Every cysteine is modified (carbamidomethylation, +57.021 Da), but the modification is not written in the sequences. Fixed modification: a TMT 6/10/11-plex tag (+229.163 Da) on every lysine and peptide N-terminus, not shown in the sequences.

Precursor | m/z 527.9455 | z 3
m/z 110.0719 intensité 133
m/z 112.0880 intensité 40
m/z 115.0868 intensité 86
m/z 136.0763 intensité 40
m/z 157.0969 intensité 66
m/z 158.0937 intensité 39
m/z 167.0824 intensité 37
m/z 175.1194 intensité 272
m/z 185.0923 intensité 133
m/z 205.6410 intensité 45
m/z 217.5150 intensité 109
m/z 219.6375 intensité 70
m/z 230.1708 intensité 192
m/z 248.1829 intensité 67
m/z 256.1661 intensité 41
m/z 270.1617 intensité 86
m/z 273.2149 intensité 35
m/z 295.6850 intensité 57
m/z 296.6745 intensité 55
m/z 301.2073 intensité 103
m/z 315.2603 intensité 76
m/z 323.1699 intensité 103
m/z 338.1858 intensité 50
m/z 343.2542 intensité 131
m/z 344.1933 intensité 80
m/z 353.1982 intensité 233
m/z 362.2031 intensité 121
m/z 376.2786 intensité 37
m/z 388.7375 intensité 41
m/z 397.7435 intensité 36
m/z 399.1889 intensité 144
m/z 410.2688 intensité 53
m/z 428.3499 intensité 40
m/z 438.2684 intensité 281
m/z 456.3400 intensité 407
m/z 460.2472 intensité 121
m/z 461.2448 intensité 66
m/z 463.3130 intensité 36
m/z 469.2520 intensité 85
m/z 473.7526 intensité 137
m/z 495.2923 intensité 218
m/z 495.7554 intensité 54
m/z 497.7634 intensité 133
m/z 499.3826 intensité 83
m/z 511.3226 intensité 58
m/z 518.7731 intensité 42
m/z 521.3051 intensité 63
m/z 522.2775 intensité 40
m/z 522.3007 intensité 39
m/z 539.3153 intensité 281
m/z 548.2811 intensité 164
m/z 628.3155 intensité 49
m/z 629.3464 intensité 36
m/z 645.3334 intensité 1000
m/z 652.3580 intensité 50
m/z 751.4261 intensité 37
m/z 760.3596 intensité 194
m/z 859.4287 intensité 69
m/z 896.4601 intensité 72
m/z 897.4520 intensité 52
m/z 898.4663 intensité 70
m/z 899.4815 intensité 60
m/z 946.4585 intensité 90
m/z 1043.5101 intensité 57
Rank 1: AHTPSVDPSSQAR (firm, 99%)
Modifications: only the fixed ones
Formula: C63[13C]4H109N20[15N]O23
Calculated monoisotopic mass: 1580.8110 Da
Explained intensity: 63%
From protein: Dedicator of cytokinesis 8 (Dock8, A0A8I6A829)
Protein positions: 321-333
Taxon: Rattus norvegicus
Observed mass: 1580.815 Da
Order not shown by the fragments: S10-A12
Annotated peaks:
* 110.0719 = immonium H
* 112.0880 = immonium R-NH3
* 157.0969 = int(PS-CO)
* 158.0937 = y1-NH3
* 167.0824 = int(PS-H2O)
* 175.1194 = y1
* 185.0923 = int(PS)
* 219.6375 = b2^2
* 230.1708 = intact tag
* 270.1617 = b3^2
* 273.2149 = a1
* 301.2073 = b1
* 323.1699 = y6^2
* 353.1982 = b5-H2O^2
* 362.2031 = b5^2
* 399.1889 = int(PSVD)
* 410.2688 = a2
* 438.2684 = b2
* 460.2472 = b7-H2O^2
* 461.2448 = y4
* 469.2520 = b7^2
* 511.3226 = a3
* 521.3051 = b3-H2O
* 539.3153 = b3
* 548.2811 = y5
* 645.3334 = y6
* 760.3596 = y7
* 859.4287 = y8
* 946.4585 = y9
* 1043.5101 = y10

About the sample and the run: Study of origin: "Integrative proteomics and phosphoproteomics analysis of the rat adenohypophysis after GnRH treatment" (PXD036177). Sample source (organism): Rattus norvegicus. The sample: material: adenohypophysis; multiplexed conditions: negative control and GnRH (gonadorelin) treated. Digestion: trypsin. Which instrument and fragmentation? Q Exactive HF and HCD.